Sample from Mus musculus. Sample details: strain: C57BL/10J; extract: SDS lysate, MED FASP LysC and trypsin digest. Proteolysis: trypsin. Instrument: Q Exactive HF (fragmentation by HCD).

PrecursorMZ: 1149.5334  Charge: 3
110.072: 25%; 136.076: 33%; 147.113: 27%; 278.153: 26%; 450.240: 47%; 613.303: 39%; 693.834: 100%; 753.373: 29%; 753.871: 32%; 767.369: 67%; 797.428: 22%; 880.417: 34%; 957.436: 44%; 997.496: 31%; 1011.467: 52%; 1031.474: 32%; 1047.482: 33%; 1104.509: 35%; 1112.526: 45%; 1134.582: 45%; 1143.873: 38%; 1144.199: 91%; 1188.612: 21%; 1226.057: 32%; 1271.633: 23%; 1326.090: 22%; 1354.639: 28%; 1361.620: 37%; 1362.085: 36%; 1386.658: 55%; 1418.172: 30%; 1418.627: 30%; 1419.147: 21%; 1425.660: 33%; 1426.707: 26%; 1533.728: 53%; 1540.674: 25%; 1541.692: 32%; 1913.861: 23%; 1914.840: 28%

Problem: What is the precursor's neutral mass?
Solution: 3445.578 Da. Working: subtract the proton mass 1.00728 from the m/z, then multiply by 3.

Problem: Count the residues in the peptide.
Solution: 31 residues long.

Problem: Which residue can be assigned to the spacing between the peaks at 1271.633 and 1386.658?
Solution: The spacing comes out at 115.025. That corresponds to aspartate (D), residue mass 115.027.

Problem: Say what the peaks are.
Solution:
693.834: b13^2
767.369: b14^2
1386.658: b13
1533.728: b14
1011.467: b18^2
450.240: y4
1112.526: y10
1134.582: b11
957.436: y17^2
613.303: y5
880.417: b16^2
1425.660: y13
136.076: imm. Y
997.496: y9
1354.639: y12
147.113: y1
278.153: y2
110.072: imm. H
1271.633: b12
1913.861: y17
797.428: y7

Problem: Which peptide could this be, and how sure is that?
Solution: IAQGAMYRGSVHDFPEFDANQDAEALYTAMK
Certainty: 99%
Could also be: -